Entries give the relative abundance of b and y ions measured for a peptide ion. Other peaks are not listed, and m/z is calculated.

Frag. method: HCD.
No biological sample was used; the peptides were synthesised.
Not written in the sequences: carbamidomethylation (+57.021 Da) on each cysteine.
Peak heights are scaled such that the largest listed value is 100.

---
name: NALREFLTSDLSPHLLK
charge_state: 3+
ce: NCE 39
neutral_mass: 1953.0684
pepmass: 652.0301
mz: [147.113, 186.087, 187.144, 255.674, 260.197, 299.171, 304.200, 373.281, 455.272, 473.261, 510.340, 584.315, 607.393, 694.425, 731.383, 807.509, 844.468, 922.536, 945.515, 1009.568, 1032.547, 1110.615, 1147.574, 1347.690]
I: [55, 24, 8, 6, 31, 6, 10, 24, 15, 5, 33, 49, 96, 39, 100, 25, 57, 29, 17, 31, 6, 7, 59, 7]
ion: ["y(1)", "b(2)", "y(3) 2+", "y(4) 2+", "y(2)", "b(3)", "y(5) 2+", "y(3)", "b(4)", "b(8) 2+", "y(4)", "b(5)", "y(5)", "y(6)", "b(6)", "y(7)", "b(7)", "y(8)", "b(8)", "y(9)", "b(9)", "y(10)", "b(10)", "b(12)"]

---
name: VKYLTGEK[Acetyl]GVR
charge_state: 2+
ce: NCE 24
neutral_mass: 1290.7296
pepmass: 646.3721
mz: [175.119, 228.171, 331.209, 391.234, 501.314, 504.318, 532.790, 596.838, 605.366, 630.357, 687.378, 788.426, 791.430, 901.510, 961.535, 1064.573, 1117.625]
I: [24, 35, 3, 16, 5, 9, 3, 33, 8, 4, 30, 50, 2, 35, 3, 100, 3]
ion: ["y(1)", "b(2)", "y(3)", "b(3)", "y(4)", "b(4)", "y(9) 2+", "y(10) 2+", "b(5)", "y(5)", "y(6)", "y(7)", "b(7)", "y(8)", "b(8)", "y(9)", "b(10)"]

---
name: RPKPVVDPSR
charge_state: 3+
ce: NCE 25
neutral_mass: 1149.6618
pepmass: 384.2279
mz: [175.119, 180.106, 237.619, 240.158, 254.161, 262.151, 287.153, 289.692, 339.227, 359.204, 382.256, 385.214, 396.740, 449.261, 474.231, 497.788, 573.299, 578.377, 672.367, 677.446, 769.420, 792.473]
I: [5, 8, 3, 6, 20, 3, 1, 14, 8, 100, 18, 6, 28, 2, 38, 1, 35, 12, 7, 2, 4, 3]
ion: ["y(1)", "y(3) 2+", "y(4) 2+", "b(4) 2+", "b(2)", "y(2)", "y(5) 2+", "b(5) 2+", "b(6) 2+", "y(3)", "b(3)", "y(7) 2+", "b(7) 2+", "y(8) 2+", "y(4)", "y(9) 2+", "y(5)", "b(5)", "y(6)", "b(6)", "y(7)", "b(7)"]

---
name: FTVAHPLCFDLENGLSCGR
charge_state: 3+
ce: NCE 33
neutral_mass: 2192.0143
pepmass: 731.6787
mz: [175.119, 232.140, 240.105, 249.123, 348.192, 392.171, 419.229, 463.731, 479.203, 556.288, 592.287, 594.779, 649.309, 651.321, 763.352, 766.425, 801.375, 892.394, 926.455, 972.956, 1005.478, 1073.524, 1120.505, 1188.551, 1301.635, 1430.677, 1637.741]
I: [17, 8, 2, 21, 3, 20, 3, 2, 90, 36, 28, 16, 70, 4, 100, 12, 7, 47, 16, 3, 11, 3, 4, 48, 9, 3, 2]
ion: ["y(1)", "y(2)", "y(4) 2+", "b(2)", "b(3)", "y(3)", "b(4)", "b(8) 2+", "y(4)", "b(5)", "y(5)", "b(10) 2+", "y(6)", "b(11) 2+", "y(7)", "b(7)", "b(14) 2+", "y(8)", "b(8)", "y(17) 2+", "y(9)", "b(9)", "y(10)", "b(10)", "b(11)", "b(12)", "y(14)"]

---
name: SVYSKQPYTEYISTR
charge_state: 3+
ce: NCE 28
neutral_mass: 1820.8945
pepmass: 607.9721
mz: [175.119, 187.108, 238.645, 276.167, 320.177, 350.171, 363.199, 395.708, 435.222, 437.203, 476.283, 527.764, 565.280, 592.285, 629.309, 639.346, 693.357, 736.873, 768.389, 790.409, 818.404, 869.436, 953.473, 1032.500, 1054.520, 1129.552, 1183.563, 1257.611]
I: [3, 45, 1, 2, 3, 4, 25, 3, 2, 2, 24, 2, 8, 1, 3, 36, 28, 21, 24, 2, 100, 38, 3, 5, 1, 60, 4, 10]
ion: ["y(1)", "b(2)", "y(4) 2+", "y(2)", "y(5) 2+", "b(3)", "y(3)", "b(7) 2+", "y(7) 2+", "b(4)", "y(4)", "b(9) 2+", "y(9) 2+", "b(10) 2+", "y(10) 2+", "y(5)", "b(6)", "y(12) 2+", "y(6)", "b(7)", "y(13) 2+", "y(7)", "b(8)", "y(8)", "b(9)", "y(9)", "b(10)", "y(10)"]

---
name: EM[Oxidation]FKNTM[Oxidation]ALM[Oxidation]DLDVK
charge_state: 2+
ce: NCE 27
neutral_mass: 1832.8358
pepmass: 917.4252
mz: [147.113, 246.181, 277.085, 361.208, 424.154, 474.292, 549.752, 552.249, 589.319, 623.269, 666.292, 680.783, 705.852, 736.355, 767.339, 779.386, 794.838, 849.439, 852.904, 914.375, 920.476, 985.412, 1067.511, 1098.496, 1168.559, 1245.531, 1282.602, 1360.558, 1410.697, 1473.642, 1557.765, 1588.669, 1687.738]
I: [27, 100, 25, 22, 10, 33, 1, 3, 17, 3, 8, 4, 13, 14, 5, 21, 9, 10, 7, 4, 13, 4, 10, 5, 14, 2, 27, 8, 8, 2, 4, 12, 3]
ion: ["y(1)", "y(2)", "b(2)", "y(3)", "b(3)", "y(4)", "b(9) 2+", "b(4)", "y(5)", "b(10) 2+", "b(5)", "b(11) 2+", "y(12) 2+", "y(6)", "b(6)", "y(13) 2+", "b(13) 2+", "y(7)", "y(14) 2+", "b(7)", "y(8)", "b(8)", "y(9)", "b(9)", "y(10)", "b(10)", "y(11)", "b(11)", "y(12)", "b(12)", "y(13)", "b(13)", "b(14)"]

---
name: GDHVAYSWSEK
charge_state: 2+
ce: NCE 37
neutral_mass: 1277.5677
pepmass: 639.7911
mz: [147.113, 276.155, 310.115, 322.145, 363.187, 409.183, 480.220, 549.267, 553.767, 636.299, 643.283, 730.315, 799.362, 870.399, 969.468]
I: [20, 11, 100, 6, 37, 22, 18, 13, 5, 16, 7, 6, 13, 35, 14]
ion: ["y(1)", "y(2)", "b(3)", "b(6) 2+", "y(3)", "b(4)", "b(5)", "y(4)", "y(9) 2+", "y(5)", "b(6)", "b(7)", "y(6)", "y(7)", "y(8)"]

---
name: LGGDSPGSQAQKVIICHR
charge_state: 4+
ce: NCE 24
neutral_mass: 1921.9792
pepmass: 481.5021
mz: [171.113, 175.119, 228.134, 293.150, 312.178, 343.161, 349.692, 418.236, 430.193, 447.247, 466.254, 498.605, 527.303, 527.616, 562.821, 565.958, 584.965, 585.293, 603.972, 613.312, 626.851, 669.854, 670.367, 698.377, 698.878, 747.404, 790.920, 797.445, 848.433]
I: [23, 4, 5, 4, 3, 6, 3, 3, 9, 4, 6, 79, 10, 48, 24, 7, 28, 55, 100, 15, 13, 6, 9, 12, 24, 98, 14, 4, 6]
ion: ["b(2)", "y(1)", "b(3)", "y(4) 2+", "y(2)", "b(4)", "y(5) 2+", "y(10) 3+", "b(5)", "y(11) 3+", "y(12) 3+", "y(13) 3+", "y(8) 2+", "y(14) 3+", "y(9) 2+", "y(15) 3+", "y(16) 3+", "y(4)", "y(17) 3+", "b(13) 2+", "y(10) 2+", "b(14) 2+", "y(11) 2+", "y(5)", "y(12) 2+", "y(13) 2+", "y(14) 2+", "y(6)", "y(15) 2+"]

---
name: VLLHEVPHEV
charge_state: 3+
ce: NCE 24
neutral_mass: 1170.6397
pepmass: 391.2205
mz: [118.086, 213.160, 232.155, 241.124, 247.129, 296.676, 384.188, 423.709, 480.251, 481.241, 527.788, 536.793, 580.309, 592.345, 709.352, 846.410]
I: [4, 9, 1, 1, 2, 2, 3, 59, 77, 28, 5, 100, 5, 7, 14, 6]
ion: ["y(1)", "b(2)", "b(4) 2+", "y(4) 2+", "y(2)", "b(5) 2+", "y(3)", "y(7) 2+", "y(8) 2+", "y(4)", "b(9) 2+", "y(9) 2+", "y(5)", "b(5)", "y(6)", "y(7)"]

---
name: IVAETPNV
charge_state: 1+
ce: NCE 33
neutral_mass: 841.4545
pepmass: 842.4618
mz: [213.160, 232.129, 284.197, 329.182, 413.239, 430.230, 514.287]
I: [22, 17, 17, 100, 12, 26, 6]
ion: ["b(2)", "y(2)", "b(3)", "y(3)", "b(4)", "y(4)", "b(5)"]

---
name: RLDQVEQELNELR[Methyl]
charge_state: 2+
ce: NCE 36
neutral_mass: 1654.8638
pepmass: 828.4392
mz: [189.135, 270.192, 302.219, 385.219, 431.261, 499.749, 513.278, 545.304, 612.346, 658.388, 677.833, 741.389, 787.431, 869.448, 915.489, 998.490, 1044.532, 1111.574, 1143.600, 1225.617, 1271.659, 1354.660, 1386.686, 1467.744, 1499.770]
I: [64, 10, 78, 100, 3, 8, 9, 4, 12, 21, 9, 28, 8, 13, 16, 39, 18, 16, 13, 17, 50, 49, 12, 16, 5]
ion: ["y(1)", "b(2)", "y(2)", "b(3)", "y(3)", "b(8) 2+", "b(4)", "y(4)", "b(5)", "y(5)", "b(11) 2+", "b(6)", "y(6)", "b(7)", "y(7)", "b(8)", "y(8)", "b(9)", "y(9)", "b(10)", "y(10)", "b(11)", "y(11)", "b(12)", "y(12)"]